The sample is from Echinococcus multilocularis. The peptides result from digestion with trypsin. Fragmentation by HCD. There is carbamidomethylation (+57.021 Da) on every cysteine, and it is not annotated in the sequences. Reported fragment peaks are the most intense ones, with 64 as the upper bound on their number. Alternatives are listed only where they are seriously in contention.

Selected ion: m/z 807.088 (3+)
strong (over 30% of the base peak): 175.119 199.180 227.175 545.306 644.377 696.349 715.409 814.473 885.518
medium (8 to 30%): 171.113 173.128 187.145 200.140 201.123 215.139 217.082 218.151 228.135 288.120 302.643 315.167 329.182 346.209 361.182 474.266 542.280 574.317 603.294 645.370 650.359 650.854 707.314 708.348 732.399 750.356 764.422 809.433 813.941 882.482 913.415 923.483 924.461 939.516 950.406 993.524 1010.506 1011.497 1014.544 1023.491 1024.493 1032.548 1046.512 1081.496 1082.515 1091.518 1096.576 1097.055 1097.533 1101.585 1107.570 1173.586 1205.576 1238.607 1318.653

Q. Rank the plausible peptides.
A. LITVEDHGPEGGLSEAVAVALGER [0.99]

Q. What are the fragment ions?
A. 171.113 -> int(GL), 173.128 -> int(TV-CO), 175.119 -> y1, 187.145 -> int(IT-CO), 199.180 -> a2, 201.123 -> int(TV), 215.139 -> int(IT), 217.082 -> int(SE), 227.175 -> b2, 228.135 -> int(GGL), 288.120 -> int(SEA), 315.167 -> int(GGLS), 361.182 -> y3, 474.266 -> y4, 545.306 -> y5, 603.294 -> b12++, 644.377 -> y6, 715.409 -> y7, 814.473 -> y8, 885.518 -> y9, 1014.544 -> y10, 1046.512 -> y21++, 1091.518 -> b10, 1097.055 -> y22++, 1101.585 -> y11, 1205.576 -> b12, 1318.653 -> b13

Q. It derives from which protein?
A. transketolase (tkt, Q8I7C2), residues 558 to 581 (shared; other genes: 1).

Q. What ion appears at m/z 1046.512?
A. m/z 1046.512 is assigned as y21++, that is, the last 21 residues (VEDHGPEGGLSEAVAVALGER), charge 2+.

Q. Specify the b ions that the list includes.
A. b2, b10, b12 and b13.

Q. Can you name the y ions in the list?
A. y1, y3, y4, y5, y6, y7, y8, y9, y10, y11, y21 and y22.